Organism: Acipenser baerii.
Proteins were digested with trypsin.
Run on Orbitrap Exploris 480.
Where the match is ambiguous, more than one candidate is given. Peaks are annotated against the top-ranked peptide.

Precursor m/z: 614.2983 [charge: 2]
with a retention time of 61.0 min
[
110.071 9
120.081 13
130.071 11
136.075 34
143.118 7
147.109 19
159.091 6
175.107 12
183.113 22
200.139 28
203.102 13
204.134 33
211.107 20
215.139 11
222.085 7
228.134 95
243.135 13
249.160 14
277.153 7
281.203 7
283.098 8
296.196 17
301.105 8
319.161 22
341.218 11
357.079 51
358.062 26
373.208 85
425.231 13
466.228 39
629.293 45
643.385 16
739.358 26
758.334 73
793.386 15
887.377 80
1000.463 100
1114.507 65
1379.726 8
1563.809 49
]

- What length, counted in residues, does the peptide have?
  10 residues in total.

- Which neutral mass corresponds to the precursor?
  1226.582 Da, i.e. (m/z − 1.00728) × 2.

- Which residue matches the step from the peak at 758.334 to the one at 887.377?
  Difference 129.043, in line with glutamate (E) (residue mass 129.043).

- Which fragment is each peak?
  204.134 = y2 +GK | 319.161 = y3 +D | 466.228 = y4 +F | 629.293 = y5 +Y | 758.334 = y6 +E | 887.377 = y7 +E | 1000.463 = y8 +L | 1114.507 = y9 +N | 228.134 = b2 +IN | 341.218 = b3 +L | 211.107 = b2-17 | 200.139 = a2 | 215.139 = internal-LE-28 | 243.135 = internal-LE | 120.081 = imm F | 136.075 = imm Y

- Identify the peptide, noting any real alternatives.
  {"INLEEYFDGK": "very high"}

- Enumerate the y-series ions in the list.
  y2, y3, y4, y5, y6, y7, y8 and y9.

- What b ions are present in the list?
  b2 and b3.

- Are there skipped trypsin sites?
  Missed cleavages: none.

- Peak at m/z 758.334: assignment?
  At m/z 758.334 the ion is y6, which denotes the last 6 residues (EYFDGK), charge 1+.